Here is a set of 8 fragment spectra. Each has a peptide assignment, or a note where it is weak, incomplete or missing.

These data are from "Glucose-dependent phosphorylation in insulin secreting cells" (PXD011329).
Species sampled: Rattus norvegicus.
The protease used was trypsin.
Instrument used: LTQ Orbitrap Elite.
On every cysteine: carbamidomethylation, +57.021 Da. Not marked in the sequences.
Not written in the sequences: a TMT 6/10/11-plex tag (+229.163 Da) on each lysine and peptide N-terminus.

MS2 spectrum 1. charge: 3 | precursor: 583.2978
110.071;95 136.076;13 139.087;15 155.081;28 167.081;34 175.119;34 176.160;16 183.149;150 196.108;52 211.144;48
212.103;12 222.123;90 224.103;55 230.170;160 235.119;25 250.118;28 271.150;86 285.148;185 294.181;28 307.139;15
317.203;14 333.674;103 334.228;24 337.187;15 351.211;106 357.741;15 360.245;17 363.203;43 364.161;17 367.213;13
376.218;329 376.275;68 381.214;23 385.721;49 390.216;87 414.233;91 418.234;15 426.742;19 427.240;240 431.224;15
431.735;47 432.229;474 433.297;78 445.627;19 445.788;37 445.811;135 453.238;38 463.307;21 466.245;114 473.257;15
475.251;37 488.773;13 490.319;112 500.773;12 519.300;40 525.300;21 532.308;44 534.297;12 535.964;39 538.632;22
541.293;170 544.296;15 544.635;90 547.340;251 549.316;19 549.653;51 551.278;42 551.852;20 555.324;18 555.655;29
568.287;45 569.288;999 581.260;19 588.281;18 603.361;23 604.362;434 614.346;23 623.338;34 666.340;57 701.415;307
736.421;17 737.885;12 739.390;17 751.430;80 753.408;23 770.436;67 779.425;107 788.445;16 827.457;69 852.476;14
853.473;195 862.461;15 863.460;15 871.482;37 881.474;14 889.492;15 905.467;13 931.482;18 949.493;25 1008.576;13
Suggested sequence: SDHPLT[Phospho]SPGGGGK
Probability: 0.60
Close rivals: SDHPLTS[Phospho]PGGGGK (confidence 0.40)
Matched peaks for the leading candidate:
Imm-H	110.07
int. PG	155.08
int. PL-CO	183.15
int. PL	211.14
int. PGG	212.10
whole tag	230.17
int. HP	235.12
b3 2+	285.15
b1	317.20
b4 2+	333.67
y6 2+	351.21
y1	376.28
b5-H2O 2+	381.21
y7-H2O 2+	385.72
b5 2+	390.22
b6-H3PO4 2+	431.74
b2	432.23
y2	433.30
b7-H3PO4 2+	475.25
y3	490.32
a3	541.29
y4	547.34
b3-H2O	551.28
b3	569.29
y5	604.36
b4	666.34
y6	701.42
a5	751.43
y7-H2O	770.44
b5	779.43
y7	788.45
b6-H3PO4	862.46
b6-H3PO4 13C	863.46
y8-H3PO4	871.48
b7-H3PO4	949.49

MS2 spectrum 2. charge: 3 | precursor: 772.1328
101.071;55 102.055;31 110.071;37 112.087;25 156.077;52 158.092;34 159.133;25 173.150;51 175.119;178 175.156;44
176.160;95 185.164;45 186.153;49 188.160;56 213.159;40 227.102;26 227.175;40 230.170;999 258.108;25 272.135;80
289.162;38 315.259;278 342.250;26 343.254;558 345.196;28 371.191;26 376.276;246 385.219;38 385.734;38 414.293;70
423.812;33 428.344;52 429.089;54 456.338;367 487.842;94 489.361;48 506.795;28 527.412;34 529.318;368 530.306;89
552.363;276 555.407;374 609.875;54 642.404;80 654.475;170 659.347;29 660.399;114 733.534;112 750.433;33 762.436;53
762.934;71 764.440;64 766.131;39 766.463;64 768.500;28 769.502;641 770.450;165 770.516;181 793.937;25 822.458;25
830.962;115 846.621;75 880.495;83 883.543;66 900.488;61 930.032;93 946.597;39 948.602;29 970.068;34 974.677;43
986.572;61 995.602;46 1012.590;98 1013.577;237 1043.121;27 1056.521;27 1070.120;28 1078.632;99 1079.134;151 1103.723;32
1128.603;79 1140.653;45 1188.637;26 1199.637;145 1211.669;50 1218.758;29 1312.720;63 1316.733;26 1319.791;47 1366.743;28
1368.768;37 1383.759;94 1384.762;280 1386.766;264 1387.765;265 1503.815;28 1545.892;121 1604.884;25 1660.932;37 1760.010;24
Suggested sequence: LLVVDPETDEQLKK
Probability: 0.99
Formula: C96[13C]12H183N20[15N]3O31 | Mass error: +0.1 ppm | Bonds covered: 12 of 13
Matched peaks:
Imm-Q	101.07
Imm-E	102.06
int. LV-CO	185.16
int. LV	213.16
int. PE	227.10
whole tag	230.17
int. EQ	258.11
a1	315.26
b1	343.25
int. EQL	371.19
y1	376.28
y3 2+	423.81
a2	428.34
b2	456.34
y4 2+	487.84
a3	527.41
y5 2+	552.36
b3	555.41
y6 2+	609.88
b4	654.48
y7 2+	660.40
y2	733.53
y9-H2O 2+	764.44
parent-H2O 3+	766.13
parent-NH3 3+	766.46
b5	769.50
y10 2+	830.96
y3	846.62
y11 2+	880.50
y12 2+	930.03
b13 2+	970.07
y4	974.68
y13 2+	986.57
b7	995.60
b8-H2O	1078.63
y5	1103.72
b9	1211.67
y7	1319.79
y9	1545.89

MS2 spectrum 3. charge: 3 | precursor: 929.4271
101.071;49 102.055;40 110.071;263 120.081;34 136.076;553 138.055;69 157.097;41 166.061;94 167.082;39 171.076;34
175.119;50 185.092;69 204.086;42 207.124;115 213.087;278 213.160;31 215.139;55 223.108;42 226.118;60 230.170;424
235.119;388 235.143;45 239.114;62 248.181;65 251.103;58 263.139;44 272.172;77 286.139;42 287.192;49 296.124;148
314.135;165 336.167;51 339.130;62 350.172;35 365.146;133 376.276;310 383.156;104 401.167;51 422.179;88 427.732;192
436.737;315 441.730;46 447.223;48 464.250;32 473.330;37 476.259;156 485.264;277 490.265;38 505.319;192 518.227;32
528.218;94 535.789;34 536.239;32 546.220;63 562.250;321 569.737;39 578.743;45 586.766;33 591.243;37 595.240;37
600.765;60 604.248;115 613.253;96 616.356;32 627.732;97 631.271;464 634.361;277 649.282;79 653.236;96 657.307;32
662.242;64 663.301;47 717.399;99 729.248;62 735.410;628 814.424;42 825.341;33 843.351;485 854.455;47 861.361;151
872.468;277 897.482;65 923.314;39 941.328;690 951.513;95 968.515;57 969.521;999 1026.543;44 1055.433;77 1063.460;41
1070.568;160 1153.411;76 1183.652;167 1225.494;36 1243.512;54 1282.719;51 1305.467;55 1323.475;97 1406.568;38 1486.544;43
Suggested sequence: GCDS[Phospho]PDPDTSYVLTPHTEEK
Probability: 0.99
Formula: C110[13C]8H183N26[15N]2O45PS | Mass error: +1.3 ppm | Bonds covered: 15 of 19
Matched peaks:
Imm-E	102.06
Imm-H	110.07
Imm-Y	136.08
int. PD-CO	185.09
int. PH-CO	207.12
int. PD	213.09
int. VL	213.16
int. LT	215.14
int. SY-CO	223.11
whole tag	230.17
int. PH	235.12
int. YV-CO	235.14
int. HT	239.11
int. SY	251.10
int. YV	263.14
b1	287.19
int. PDT-H2O	296.12
int. PDT	314.14
int. TPH	336.17
int. SYV	350.17
y1	376.28
int. PDTS	401.17
y5-H2O 2+	427.73
y5 2+	436.74
b2	447.22
y6-H2O 2+	476.26
y6 2+	485.26
y2	505.32
y7 2+	535.79
b3	562.25
y3-H2O	616.36
b4-H3PO4	631.27
y3	634.36
int. PDTSYV	663.30
y4-H2O	717.40
b4	729.25
y4	735.41
b6-H3PO4	843.35
y5-H2O	854.46
y5	872.47
b6-H2O	923.31
b6	941.33
y6-H2O	951.51
y6	969.52
b8-H3PO4	1055.43
y7	1070.57
b8	1153.41
y8	1183.65
b10-H3PO4	1243.51
y9	1282.72
b10-H2O	1323.48
b11-H3PO4	1406.57
b11-H2O	1486.54

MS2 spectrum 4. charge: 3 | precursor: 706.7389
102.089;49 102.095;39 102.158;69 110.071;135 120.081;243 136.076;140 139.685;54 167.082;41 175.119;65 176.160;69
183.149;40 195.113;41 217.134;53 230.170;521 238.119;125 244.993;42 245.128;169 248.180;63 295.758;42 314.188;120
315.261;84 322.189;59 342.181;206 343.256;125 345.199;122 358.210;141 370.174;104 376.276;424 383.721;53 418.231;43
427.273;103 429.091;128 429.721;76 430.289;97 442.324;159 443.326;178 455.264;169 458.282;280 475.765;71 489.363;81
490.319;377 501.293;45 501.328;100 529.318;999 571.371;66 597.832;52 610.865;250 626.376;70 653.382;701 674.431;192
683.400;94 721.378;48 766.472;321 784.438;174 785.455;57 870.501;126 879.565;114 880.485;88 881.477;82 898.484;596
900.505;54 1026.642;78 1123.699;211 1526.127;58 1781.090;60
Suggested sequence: DLAPGTNPPFLIYNK
Probability: 0.99
Formula: C94[13C]8H158N20[15N]2O26 | Mass error: +1.0 ppm | Bonds covered: 11 of 14
Matched peaks:
Imm-F	120.08
Imm-Y	136.08
int. PP	195.11
int. PF-CO	217.13
whole tag	230.17
int. PF	245.13
int. PPF	342.18
b1	345.20
int. PFL	358.21
int. PGTN	370.17
y1	376.28
a2	430.29
int. PPFL	455.26
b2	458.28
y2	490.32
a3	501.33
b3	529.32
y8 2+	610.87
b4	626.38
y3	653.38
b5	683.40
y4	766.47
b6	784.44
b7-H2O	880.49
b7	898.48

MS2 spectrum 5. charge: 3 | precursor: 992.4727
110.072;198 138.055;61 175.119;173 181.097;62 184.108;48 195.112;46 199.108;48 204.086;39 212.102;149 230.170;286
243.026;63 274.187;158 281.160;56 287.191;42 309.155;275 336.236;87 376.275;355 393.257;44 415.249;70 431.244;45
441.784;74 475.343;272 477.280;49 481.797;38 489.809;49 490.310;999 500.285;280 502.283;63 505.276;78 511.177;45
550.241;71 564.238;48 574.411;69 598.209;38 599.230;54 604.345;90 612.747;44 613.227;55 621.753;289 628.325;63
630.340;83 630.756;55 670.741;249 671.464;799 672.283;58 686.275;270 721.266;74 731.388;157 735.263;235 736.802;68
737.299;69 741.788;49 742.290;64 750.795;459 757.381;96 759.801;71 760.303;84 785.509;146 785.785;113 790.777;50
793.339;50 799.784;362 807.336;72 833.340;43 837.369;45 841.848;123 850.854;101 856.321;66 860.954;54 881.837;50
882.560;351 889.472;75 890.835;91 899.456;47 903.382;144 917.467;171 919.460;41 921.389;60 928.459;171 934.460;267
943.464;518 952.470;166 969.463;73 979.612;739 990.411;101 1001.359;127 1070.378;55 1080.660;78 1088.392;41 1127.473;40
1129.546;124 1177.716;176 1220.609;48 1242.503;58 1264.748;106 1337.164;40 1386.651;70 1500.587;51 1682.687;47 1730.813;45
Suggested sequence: SNS[Phospho]QCDSHDEEISPTPPNPVVK
Probability: 0.80
Close rivals: S[Phospho]NSQCDSHDEEISPTPPNPVVK (confidence 0.15)
Matched peaks for the leading candidate:
Imm-H	110.07
int. PT-H2O	181.10
int. PN-CO	184.11
int. PP	195.11
int. PT	199.11
int. PN	212.10
whole tag	230.17
int. PPN	309.16
y4 2+	336.24
y1	376.28
y5 2+	393.26
b2	431.24
y6 2+	441.78
y2	475.34
y7-NH3 2+	481.80
y7 2+	490.31
int. PPNPV	505.28
int. HDEE	511.18
b8-H3PO4 2+	564.24
y3	574.41
int. PPNPVV	604.35
b8 2+	613.23
b9-H3PO4 2+	621.75
b4-H3PO4	628.33
b9 2+	670.74
y4	671.46
b10-H3PO4 2+	686.28
b10 2+	735.26
b11-H3PO4 2+	750.80
y5	785.51
b11-H2O 2+	790.78
b11 2+	799.78
b12-H3PO4 2+	807.34
b13-H3PO4 2+	850.85
b12 2+	856.32
y6	882.56
b13-H2O 2+	890.84
b6-H3PO4	903.38
y7	979.61
b7-H3PO4	990.41
b6	1001.36
b7-H2O	1070.38
y8	1080.66
b7	1088.39
b8-H3PO4	1127.47
y9	1177.72
b9-H3PO4	1242.50
y10	1264.75
b11-H3PO4	1500.59

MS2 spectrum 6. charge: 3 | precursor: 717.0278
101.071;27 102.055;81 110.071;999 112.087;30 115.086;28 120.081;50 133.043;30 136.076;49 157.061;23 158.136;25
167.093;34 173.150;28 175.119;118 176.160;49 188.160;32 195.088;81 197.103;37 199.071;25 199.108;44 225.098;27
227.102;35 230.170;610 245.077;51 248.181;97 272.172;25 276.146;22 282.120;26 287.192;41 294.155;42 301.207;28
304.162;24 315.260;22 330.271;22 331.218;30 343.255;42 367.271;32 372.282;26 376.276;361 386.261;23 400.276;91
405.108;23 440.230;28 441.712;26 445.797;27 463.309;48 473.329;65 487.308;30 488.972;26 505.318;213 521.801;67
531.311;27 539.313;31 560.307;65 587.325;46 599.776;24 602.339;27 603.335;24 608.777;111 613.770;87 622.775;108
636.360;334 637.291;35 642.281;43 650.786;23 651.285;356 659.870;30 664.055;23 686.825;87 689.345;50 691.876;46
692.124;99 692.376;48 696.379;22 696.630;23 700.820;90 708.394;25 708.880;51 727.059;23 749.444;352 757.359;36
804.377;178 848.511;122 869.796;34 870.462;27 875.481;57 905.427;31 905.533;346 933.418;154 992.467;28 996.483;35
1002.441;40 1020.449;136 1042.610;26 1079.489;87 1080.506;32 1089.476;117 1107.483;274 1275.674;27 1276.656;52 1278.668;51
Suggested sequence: GICEDESSHGVIMEK
Probability: 0.99
Formula: C84[13C]8H151N21[15N]2O31S2 | Mass error: +0.9 ppm | Bonds covered: 14 of 14
Matched peaks:
Imm-E	102.06
Imm-H	110.07
Imm-C(cam)	133.04
int. HG-CO	167.09
int. HG	195.09
int. SH-CO	197.10
int. SH	225.10
whole tag	230.17
int. ED	245.08
int. SHG	282.12
b1	287.19
int. HGV	294.16
a2	372.28
y1	376.28
b2	400.28
int. CED	405.11
y2-H2O	487.31
y2	505.32
y7 2+	521.80
b3	560.31
b9-H2O 2+	613.77
b9 2+	622.78
y3	636.36
b10-H2O 2+	642.28
b10 2+	651.29
b4	689.35
b11 2+	700.82
y4	749.44
b12 2+	757.36
b5	804.38
y5	848.51
a6	905.43
y6	905.53
b6	933.42
b7-H2O	1002.44
b7	1020.45
a8	1079.49
b8-H2O	1089.48
b8	1107.48

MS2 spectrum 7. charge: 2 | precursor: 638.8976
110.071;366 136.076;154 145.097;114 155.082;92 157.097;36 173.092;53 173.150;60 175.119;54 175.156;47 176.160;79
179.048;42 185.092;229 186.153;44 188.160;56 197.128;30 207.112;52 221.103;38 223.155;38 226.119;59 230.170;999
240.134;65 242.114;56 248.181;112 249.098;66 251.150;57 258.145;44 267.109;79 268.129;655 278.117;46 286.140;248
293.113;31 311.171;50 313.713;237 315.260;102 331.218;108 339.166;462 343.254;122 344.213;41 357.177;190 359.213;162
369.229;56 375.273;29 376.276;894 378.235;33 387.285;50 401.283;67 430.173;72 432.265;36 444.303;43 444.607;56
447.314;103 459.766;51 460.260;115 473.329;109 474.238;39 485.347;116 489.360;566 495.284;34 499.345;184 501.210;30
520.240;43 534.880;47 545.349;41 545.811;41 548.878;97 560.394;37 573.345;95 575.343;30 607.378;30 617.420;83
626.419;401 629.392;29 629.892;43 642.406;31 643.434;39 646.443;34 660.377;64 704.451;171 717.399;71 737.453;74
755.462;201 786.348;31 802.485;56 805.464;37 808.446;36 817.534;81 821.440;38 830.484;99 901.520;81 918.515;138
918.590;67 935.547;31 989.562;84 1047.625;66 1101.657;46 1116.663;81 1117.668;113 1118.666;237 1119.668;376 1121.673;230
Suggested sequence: ETLSGLAK
Probability: 0.99
Formula: C51[13C]8H103N11[15N]2O17 | Mass error: +0.2 ppm | Bonds covered: 7 of 7
Matched peaks:
whole tag	230.17
int. LSG-H2O	240.13
int. LSG	258.15
a1	331.22
y5-NH3 2+	344.21
b1	359.21
y1	376.28
a2	432.27
y2	447.31
b2	460.26
a3	545.35
y3	560.39
b3	573.35
y4	617.42
parent-H2O 2+	629.89
b4	660.38
y5	704.45
b5	717.40
a6	802.49
y6	817.53
b6	830.48
b7	901.52
y7	918.59

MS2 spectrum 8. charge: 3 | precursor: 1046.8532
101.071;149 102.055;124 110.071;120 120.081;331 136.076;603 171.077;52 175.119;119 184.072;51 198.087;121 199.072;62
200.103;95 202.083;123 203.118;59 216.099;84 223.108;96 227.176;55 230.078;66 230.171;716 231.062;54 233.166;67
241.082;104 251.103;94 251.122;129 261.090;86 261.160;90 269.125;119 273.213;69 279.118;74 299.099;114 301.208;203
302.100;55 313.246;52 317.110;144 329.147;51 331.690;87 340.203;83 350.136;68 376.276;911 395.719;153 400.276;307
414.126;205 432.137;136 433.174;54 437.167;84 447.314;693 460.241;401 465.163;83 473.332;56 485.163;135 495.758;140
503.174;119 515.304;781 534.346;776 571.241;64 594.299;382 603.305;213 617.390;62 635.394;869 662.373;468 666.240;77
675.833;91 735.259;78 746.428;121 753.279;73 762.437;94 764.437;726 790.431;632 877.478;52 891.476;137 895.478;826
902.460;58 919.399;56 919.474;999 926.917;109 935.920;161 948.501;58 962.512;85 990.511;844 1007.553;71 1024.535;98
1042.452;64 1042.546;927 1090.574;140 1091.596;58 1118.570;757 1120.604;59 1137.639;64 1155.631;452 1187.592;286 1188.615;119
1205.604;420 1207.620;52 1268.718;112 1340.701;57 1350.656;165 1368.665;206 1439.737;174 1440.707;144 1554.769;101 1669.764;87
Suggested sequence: AVDFQEAQSYADDNSLLFMETSAK
Probability: 0.99
Formula: C132[13C]8H214N30[15N]2O47S | Mass error: +3.5 ppm | Bonds covered: 20 of 23
Matched peaks:
Imm-Q	101.07
Imm-E	102.06
Imm-F	120.08
Imm-Y	136.08
int. NS-H2O	184.07
int. QS-H2O	198.09
int. AQ	200.10
int. NS	202.08
int. QS	216.10
int. SY-CO	223.11
int. LL	227.18
int. DN	230.08
whole tag	230.17
int. DD	231.06
int. LF-CO	233.17
int. SY	251.10
int. FM-CO	251.12
int. ME	261.09
int. LF	261.16
a1	273.21
int. FM	279.12
int. DNS-H2O	299.10
b1	301.21
int. ADD	302.10
int. DNS	317.11
int. QEA	329.15
int. YAD	350.14
y1	376.28
b2	400.28
int. DDNS	432.14
int. SYAD	437.17
y2	447.31
int. YADD	465.16
b3	515.30
y3	534.35
y4	635.39
b4	662.37
y5-H2O	746.43
a5	762.44
y5	764.44
b5	790.43
a6	891.48
y6	895.48
b6	919.47
a7	962.51
b7	990.51
y7-H2O	1024.54
y7	1042.55
a8	1090.57
b8	1118.57
y8	1155.63
b9-H2O	1187.59
b9	1205.60
y9	1268.72
b10-H2O	1350.66
b10	1368.67
b13	1669.76